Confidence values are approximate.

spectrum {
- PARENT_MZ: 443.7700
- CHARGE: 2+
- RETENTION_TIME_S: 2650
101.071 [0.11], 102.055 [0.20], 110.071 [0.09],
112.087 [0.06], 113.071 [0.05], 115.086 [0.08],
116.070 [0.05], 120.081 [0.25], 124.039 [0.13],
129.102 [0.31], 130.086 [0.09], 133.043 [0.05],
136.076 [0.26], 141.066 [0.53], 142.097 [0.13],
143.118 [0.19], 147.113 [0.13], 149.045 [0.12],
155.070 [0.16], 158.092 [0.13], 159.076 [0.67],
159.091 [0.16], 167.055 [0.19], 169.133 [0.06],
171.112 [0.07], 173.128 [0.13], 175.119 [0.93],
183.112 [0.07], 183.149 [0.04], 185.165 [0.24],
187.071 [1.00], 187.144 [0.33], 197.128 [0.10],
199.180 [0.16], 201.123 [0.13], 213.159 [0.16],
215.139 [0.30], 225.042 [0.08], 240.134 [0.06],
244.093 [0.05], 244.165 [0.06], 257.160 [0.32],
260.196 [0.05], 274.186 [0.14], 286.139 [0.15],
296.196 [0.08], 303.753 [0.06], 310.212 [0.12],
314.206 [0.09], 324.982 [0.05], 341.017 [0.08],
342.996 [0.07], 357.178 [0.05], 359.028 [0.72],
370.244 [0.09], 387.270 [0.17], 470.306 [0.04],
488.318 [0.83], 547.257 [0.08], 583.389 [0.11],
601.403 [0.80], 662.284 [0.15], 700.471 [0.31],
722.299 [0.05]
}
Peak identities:
- 102.06: imm. E
- 112.09: imm. R-NH3
- 158.09: y1-NH3
- 159.08: a2
- 175.12: y1
- 185.17: int. VL-CO
- 187.07: b2
- 187.14: int. LT-CO
- 197.13: int. LT-H2O
- 213.16: int. VL
- 215.14: int. LT
- 257.16: y2-NH3
- 274.19: y2
- 286.14: b3
- 296.20: int. VLT-H2O
- 314.21: int. VLT
- 370.24: y3-NH3
- 387.27: y3
- 470.31: y4-H2O
- 488.32: y4
- 583.39: y5-H2O
- 601.40: y5
- 700.47: y6
ID: GEVLTIVR 0.99
Modifications: none
Calculated monoisotopic mass: 885.5284 Da
Matched intensity: 57%
Precursor neutral mass: 885.525 Da
Stretches of unproven order: G1-E2

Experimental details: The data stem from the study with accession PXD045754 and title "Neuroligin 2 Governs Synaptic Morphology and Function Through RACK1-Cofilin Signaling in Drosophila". Organism: Drosophila melanogaster. Recorded for this sample: extract: affinity pull-down. Digestion: trypsin. MS/MS on Q Exactive, fragmentation by HCD.